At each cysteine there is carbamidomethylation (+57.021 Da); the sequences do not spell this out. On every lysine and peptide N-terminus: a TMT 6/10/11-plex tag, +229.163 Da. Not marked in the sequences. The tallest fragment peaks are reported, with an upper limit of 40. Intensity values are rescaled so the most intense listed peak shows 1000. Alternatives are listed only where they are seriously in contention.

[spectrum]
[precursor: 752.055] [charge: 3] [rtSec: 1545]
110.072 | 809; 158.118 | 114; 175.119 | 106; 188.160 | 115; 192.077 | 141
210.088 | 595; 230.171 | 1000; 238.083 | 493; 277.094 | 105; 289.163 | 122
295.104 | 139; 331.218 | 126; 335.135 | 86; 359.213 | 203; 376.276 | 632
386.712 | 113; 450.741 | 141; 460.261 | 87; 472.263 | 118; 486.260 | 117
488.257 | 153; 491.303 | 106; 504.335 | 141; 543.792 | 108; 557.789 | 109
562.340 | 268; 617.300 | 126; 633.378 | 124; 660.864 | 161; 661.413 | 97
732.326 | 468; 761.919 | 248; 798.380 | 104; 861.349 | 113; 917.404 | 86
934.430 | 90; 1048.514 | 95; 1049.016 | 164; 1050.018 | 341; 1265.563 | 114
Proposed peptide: EEEDGQW(+31.99)KEEQK - 85%
Chemical formula: C88[13C]12H155N20[15N]3O35 | Intensity explained: 41% | Cleavages seen: 8 of 11 | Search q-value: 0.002 | Source protein: Protein SEC13 homolog (Sec13, Q9D1M0) | Residues whose order the peaks leave open: G5-Q6, W7-E9
Identified fragments:
230.171,tag ion
331.218,a1
359.213,b1
376.276,y1
460.261,a2
488.257,b2
504.335,y2
617.300,b3
633.378,y3
660.864,y6-17^2
732.326,b4
761.919,y8^2
917.404,b6

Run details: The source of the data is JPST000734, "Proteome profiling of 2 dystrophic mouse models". The sample derives from Mus musculus. The sample: strain: C57BL/6 background; material: tibialis anterior muscle; health: mixed: healthy and Duchenne muscular dystrophy models; time: 80 weeks of age; multiplexed genotypes: wild type, mdx, mdx52 (3 mice each); fraction: IEF fraction 27. Proteolysis was carried out with trypsin. Spectra were recorded on Q Exactive using HCD fragmentation.